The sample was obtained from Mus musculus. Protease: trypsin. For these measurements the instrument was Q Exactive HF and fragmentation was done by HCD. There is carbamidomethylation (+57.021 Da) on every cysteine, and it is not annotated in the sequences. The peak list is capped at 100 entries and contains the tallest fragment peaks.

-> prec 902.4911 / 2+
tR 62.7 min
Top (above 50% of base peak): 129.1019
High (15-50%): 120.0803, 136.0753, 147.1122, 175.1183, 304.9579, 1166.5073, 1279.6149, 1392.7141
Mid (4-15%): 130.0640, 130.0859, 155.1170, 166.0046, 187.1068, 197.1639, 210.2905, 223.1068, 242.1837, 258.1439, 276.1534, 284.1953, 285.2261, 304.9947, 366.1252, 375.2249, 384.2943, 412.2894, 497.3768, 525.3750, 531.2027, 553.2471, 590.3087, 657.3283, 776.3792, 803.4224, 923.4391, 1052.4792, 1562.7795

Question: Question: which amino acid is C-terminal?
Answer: Lysine (K).

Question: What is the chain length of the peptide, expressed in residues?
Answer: The peptide is 17 residues long.

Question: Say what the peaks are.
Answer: {"y1 +K": 147.1122, "y2 +E": 276.1534, "y3 +V": 375.2249, "y6 +GSA": 590.3087, "y8 +GE": 776.3792, "y9 +F": 923.4391, "y10 +E": 1052.4792, "y11 +N": 1166.5073, "y12 +L": 1279.6149, "y13 +I": 1392.7141, "y15 +AV": 1562.7795, "b2 +KI": 242.1837, "b4 +AV": 412.2894, "b5 +I": 525.3750, "y1-H2O": 129.1019, "y1-NH3": 130.0859, "y2-H2O": 258.1439, "a3": 285.2261, "a4": 384.2943, "a5": 497.3768, "int. IAV": 284.1953, "imm(F)": 120.0803}

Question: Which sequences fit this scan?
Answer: KIAVILNEFGEGSAVEK, probability 0.99

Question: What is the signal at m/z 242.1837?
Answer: For m/z 242.1837, the assignment is b2: the first 2 residues (KI), charge 1+.

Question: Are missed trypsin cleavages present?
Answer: Number missed: 1, directly after K1.

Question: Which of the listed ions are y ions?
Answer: y1, y2, y3, y6, y8, y9, y10, y11, y12, y13 and y15.

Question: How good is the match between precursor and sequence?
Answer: The computed m/z is 902.4962; the error is therefore -5.6 ppm.